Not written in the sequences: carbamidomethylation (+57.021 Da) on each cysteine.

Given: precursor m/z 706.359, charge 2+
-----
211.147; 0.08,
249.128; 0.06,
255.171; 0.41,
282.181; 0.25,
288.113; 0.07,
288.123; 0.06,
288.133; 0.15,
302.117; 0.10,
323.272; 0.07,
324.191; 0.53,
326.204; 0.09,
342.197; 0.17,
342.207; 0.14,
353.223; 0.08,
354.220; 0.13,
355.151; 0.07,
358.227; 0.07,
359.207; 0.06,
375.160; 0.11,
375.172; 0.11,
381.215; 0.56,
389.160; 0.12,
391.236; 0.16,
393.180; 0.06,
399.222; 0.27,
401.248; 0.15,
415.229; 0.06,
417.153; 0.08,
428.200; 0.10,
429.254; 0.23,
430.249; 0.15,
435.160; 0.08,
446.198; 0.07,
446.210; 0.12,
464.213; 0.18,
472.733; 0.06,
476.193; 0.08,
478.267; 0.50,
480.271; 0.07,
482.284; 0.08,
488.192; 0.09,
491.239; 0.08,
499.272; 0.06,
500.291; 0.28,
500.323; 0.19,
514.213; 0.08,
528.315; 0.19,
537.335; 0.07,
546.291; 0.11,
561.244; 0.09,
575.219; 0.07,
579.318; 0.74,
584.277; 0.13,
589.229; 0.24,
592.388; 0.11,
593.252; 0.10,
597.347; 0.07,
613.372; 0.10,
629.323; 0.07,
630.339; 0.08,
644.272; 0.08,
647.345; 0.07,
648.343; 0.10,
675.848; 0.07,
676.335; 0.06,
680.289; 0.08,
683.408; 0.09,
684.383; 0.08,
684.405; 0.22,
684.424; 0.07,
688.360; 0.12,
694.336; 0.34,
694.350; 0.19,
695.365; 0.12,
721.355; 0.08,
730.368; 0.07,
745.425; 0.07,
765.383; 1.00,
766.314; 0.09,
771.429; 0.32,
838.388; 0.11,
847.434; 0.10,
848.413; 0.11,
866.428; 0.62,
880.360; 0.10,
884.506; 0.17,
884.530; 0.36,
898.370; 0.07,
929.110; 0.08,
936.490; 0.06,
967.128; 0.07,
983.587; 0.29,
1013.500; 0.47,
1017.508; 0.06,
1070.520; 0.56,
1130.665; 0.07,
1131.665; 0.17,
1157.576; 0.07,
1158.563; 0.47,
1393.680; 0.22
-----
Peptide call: (fo)-LLSGFTADTSMLK
Posterior probability: 0.90
Close rivals: none
Molecular formula: C62H102N14O21S
Monoisotopic mass: 1410.7065 Da
Matched intensity: 40%
Cleavages seen: 9 of 12
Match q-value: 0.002
Labelled peaks: 765.383 = y7, 579.318 = y5, 866.428 = y8, 381.215 = b4-H2O, 1070.520 = y10, 324.191 = b3-H2O, 478.267 = y4, 1013.500 = y9, 255.171 = b2, 399.222 = b4, 694.350 = y6, 391.236 = y3, 342.207 = b3, 546.291 = b5, 848.413 = y8-H2O, 629.323 = b6-H2O, 647.345 = b6, 393.180 = internal SGFT, 676.335 = y6-H2O

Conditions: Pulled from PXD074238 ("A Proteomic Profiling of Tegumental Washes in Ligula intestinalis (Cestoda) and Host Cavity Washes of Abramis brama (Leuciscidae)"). Sample details: extract: PBS wash with protease inhibitors. The proteins had been digested by trypsin. The experiment used timsTOF Pro as its mass spectrometer.